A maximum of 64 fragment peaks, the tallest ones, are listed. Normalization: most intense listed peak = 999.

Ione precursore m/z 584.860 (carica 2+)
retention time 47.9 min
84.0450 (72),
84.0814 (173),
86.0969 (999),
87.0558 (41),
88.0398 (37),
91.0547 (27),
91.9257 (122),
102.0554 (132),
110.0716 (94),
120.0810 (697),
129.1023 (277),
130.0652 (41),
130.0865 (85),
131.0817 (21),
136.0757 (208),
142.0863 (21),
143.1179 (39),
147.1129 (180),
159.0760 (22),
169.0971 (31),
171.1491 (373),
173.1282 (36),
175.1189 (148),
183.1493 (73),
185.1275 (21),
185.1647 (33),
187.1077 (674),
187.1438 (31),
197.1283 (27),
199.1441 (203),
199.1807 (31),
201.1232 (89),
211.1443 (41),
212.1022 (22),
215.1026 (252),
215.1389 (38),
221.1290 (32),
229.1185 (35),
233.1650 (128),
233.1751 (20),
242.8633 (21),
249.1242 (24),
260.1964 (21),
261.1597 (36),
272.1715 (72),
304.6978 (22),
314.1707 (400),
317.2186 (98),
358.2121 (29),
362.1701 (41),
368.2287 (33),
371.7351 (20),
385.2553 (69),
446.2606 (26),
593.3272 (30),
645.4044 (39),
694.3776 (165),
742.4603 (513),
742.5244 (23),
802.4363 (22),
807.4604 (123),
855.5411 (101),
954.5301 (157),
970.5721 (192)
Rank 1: VVDLPLFPIR (prob. 0.99)
Elemental formula: C57H93N13O13
Taxon: Coprothermobacter proteolyticus
Precursor neutral mass: 1167.705 Da
Order not shown by the fragments: L6-F7, P8-I9
Interpreted peaks:
  86.0969 imm L/I
  120.0810 imm F
  187.1077 int(VD-CO)
  742.4603 y6
  314.1707 b3
  171.1491 a2
  215.1026 int(VD)
  199.1441 b2
  970.5721 y8
  175.1189 y1
  233.1650 int(LF-CO)
  855.5411 y7
  201.1232 int(DL-CO)
  183.1493 int(LP-CO)
  385.2553 y3
  211.1443 int(LP)
  645.4044 y5
  88.0398 imm D
  261.1597 int(LF)
  229.1185 int(DL)
  368.2287 y3-NH3
  358.2121 int(PLF)
  371.7351 y6^2

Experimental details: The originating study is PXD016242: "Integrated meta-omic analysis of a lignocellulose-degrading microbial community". Conditions of this sample: organism: SEM1b microbial consortium (Ruminiclostridium thermocellum, Coprothermobacter proteolyticus, Methanothermobacter thermautotrophicus and others); material: cells from culture; medium: spruce cellulose medium; time: 13 h. Proteins were proteolysed with trypsin. Run on Q Exactive, fragmented with HCD.